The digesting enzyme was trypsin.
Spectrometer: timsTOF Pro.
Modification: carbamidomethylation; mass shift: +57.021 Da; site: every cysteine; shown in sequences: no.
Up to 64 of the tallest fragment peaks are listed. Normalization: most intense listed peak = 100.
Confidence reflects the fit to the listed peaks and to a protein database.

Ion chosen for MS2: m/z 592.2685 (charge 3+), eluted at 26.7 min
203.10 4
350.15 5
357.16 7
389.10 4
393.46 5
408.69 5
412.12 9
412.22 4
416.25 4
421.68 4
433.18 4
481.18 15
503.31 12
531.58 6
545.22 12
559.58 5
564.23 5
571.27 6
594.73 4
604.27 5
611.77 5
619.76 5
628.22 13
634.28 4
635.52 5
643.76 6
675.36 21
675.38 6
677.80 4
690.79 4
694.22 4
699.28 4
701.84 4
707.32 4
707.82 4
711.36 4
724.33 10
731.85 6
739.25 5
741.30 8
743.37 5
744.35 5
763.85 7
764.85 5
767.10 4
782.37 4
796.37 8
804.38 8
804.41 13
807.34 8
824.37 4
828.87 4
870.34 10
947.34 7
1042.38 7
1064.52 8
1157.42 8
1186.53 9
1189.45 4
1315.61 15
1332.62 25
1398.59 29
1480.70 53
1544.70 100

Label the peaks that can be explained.
- a2, 203.10
- int. PDHM, 481.18
- y4, 503.31
- int. PDHMM(ox), 628.22
- y6, 675.36
- y12^2, 724.33
- int. PDHMM(ox)L, 741.30
- y13-18^2, 763.85
- y7, 804.41
- y9, 1064.52
- y11, 1332.62
- y13-64, 1480.70
- y13, 1544.70

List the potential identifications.
TEPDHMM(ox)LEGDDKLK [good, 95%]